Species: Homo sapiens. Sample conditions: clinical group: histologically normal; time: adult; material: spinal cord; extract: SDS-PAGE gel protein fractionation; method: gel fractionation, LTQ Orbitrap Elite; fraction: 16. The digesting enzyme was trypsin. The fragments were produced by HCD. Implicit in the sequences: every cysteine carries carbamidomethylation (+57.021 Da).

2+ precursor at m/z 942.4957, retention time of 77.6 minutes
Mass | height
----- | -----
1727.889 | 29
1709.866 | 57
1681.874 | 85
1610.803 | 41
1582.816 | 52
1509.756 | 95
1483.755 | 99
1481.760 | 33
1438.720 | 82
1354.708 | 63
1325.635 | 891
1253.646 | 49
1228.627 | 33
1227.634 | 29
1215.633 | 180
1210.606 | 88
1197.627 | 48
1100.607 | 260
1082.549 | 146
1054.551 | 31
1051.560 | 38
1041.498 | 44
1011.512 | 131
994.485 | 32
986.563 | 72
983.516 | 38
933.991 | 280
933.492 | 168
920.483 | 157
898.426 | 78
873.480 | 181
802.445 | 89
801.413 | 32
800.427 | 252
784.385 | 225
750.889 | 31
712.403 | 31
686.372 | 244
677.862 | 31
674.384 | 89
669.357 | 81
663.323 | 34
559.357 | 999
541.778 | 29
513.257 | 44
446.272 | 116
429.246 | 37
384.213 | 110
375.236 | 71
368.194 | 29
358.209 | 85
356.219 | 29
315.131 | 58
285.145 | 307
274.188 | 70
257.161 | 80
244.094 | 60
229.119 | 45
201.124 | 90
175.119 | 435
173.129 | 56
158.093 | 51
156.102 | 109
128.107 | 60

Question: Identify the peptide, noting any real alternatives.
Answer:
1. [Acetyl]-LEVERDNLAQDLATVR, probability 99%

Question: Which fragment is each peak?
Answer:
y1 175.119
y2 274.188
y3 375.236
y4 446.272
y5 559.357
y6 674.384
y7 802.445
y8 873.480
y9 986.563
y10 1100.607
y11 1215.633
y12++ 686.372
y13++ 750.889
y14++ 800.427
b1 156.102
b2 285.145
b3 384.213
b4 513.257
b5 669.357
b6 784.385
b7 898.426
b8 1011.512
b9 1082.549
b9++ 541.778
b10 1210.606
b11 1325.635
b11++ 663.323
b12 1438.720
b13 1509.756
b14 1610.803
b15 1709.866
y1-NH3 158.093
y2-NH3 257.161
y3-NH3 358.209
y4-NH3 429.246
y11-H2O 1197.627
y12-NH3 1354.708
y12-NH3++ 677.862
y13-NH3 1483.755
y14-NH3 1582.816
b8-NH3 994.485
a1 128.107
a3 356.219
a8 983.516
a9 1054.551
a13 1481.760
a15 1681.874
precursor-H2O++ 933.492
precursor-NH3++ 933.991
internal TV-CO 173.129
internal TV 201.124
internal EV 229.119
internal QD 244.094
internal AQD 315.131

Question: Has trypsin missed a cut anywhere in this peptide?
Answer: 1, located after R5.